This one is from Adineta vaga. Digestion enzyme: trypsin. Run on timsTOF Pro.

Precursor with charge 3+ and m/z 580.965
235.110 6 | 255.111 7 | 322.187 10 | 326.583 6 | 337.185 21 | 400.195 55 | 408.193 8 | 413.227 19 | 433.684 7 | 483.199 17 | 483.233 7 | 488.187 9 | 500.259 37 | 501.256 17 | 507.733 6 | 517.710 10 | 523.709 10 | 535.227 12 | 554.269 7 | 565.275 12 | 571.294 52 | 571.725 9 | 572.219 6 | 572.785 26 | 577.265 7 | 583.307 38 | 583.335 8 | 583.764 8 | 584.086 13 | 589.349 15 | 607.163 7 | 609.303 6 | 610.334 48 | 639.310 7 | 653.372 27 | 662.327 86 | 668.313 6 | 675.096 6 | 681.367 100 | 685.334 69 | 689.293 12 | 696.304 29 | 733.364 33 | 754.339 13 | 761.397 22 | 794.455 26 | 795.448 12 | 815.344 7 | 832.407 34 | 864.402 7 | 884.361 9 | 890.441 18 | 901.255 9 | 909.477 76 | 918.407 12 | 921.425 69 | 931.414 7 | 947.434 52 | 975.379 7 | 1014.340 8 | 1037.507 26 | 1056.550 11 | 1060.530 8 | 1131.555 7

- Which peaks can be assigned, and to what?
  m/z 255.111: b2-NH3
m/z 400.195: b3
m/z 408.193: y7-NH3^2+
m/z 413.227: y3
m/z 483.233: y4-NH3
m/z 500.259: y4
m/z 554.269: y5-NH3
m/z 571.294: y5
m/z 610.334: b5
m/z 653.372: a6
m/z 668.313: y6-NH3
m/z 681.367: b6
m/z 685.334: y6
m/z 733.364: b13^2+
m/z 794.455: b7
m/z 832.407: y7
m/z 909.477: b8
m/z 947.434: y8
m/z 1056.550: b9
m/z 1060.530: y9
m/z 1131.555: y10

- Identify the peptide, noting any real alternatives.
  * DRQPLALDFNASHTR	very high

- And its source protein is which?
  Uncharacterized protein (EDS130_LOCUS41076, A0A815RBX8, Adineta ricciae), residues 303 to 317 (other genes whose proteins hold it: 3).

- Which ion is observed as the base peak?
  The ion observed at m/z 681.367 is b6. It represents the first 6 residues (DRQPLA), charge 1+.

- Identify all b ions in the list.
  b3, b5, b6, b7, b8, b9 and b13.

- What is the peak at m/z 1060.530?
  Peak m/z 1060.530 -> y9: the last 9 residues (LDFNASHTR), charge 1+.